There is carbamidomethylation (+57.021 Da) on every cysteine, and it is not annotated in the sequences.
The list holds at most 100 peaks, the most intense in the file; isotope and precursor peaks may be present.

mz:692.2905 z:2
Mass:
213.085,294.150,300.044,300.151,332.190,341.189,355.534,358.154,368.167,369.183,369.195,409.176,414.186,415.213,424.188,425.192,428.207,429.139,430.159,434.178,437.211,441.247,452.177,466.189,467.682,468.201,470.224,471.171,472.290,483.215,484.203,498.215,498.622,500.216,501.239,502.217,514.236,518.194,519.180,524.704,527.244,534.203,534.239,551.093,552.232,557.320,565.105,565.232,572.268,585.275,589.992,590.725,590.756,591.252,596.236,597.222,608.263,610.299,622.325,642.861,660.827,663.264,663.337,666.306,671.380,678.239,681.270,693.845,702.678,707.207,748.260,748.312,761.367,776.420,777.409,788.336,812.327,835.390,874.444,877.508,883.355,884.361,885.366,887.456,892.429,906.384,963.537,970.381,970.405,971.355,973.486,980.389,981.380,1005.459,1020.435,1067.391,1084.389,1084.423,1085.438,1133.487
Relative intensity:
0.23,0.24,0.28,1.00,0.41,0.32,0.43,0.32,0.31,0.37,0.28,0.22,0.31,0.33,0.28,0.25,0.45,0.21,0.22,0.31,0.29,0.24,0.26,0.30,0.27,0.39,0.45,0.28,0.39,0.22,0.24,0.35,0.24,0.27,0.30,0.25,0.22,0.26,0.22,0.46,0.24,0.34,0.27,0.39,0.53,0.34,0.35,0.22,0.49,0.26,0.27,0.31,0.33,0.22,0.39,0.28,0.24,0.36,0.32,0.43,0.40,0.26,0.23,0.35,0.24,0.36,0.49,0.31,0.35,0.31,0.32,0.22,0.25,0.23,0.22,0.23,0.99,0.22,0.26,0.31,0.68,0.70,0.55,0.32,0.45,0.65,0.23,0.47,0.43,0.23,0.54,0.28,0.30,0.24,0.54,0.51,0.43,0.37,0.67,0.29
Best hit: DALNSAMEEEM[Oxidation]K (99%)
Chemical formula: C54H90N14O24S2; Precursor error: -2.1 ppm; Share of listed intensity explained: 29%; Cleavages seen: 7 of 11; From protein: Pyruvate dehydrogenase E1 component subunit beta, mitochondrial (pdb1, Q09171); Residues: 42-53; Measured neutral mass: 1382.566 Da; Residues whose order the peaks leave open: D1-L3, M11-K12
Explained peaks: b3 at 300.151, y6 at 812.327, y7 M+1 at 884.361, y7 at 883.355, y8-CH4SO at 906.384, y7 M+2 at 885.366, y9-CH4SO at 1020.435, y4 at 552.232, y9-NH3 at 1067.391, y5 at 681.270, b6 at 572.268, y8 at 970.381, y9 at 1084.423, y9-NH3++ at 534.203, y10-NH3++ at 590.756, b5 at 501.239, y5-H2O at 663.264, y2 at 294.150, b5-NH3 at 484.203, b5-H2O at 483.215, y10-NH3++ M+1 at 591.252

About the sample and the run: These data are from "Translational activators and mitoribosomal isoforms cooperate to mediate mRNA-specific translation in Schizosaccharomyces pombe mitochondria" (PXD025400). Sampled organism(s): Schizosaccharomyces pombe 927. Recorded for this sample: material: mitochondria; extract: anti-cMyc immunoprecipitate. Protease used: trypsin. MS instrument: timsTOF Pro.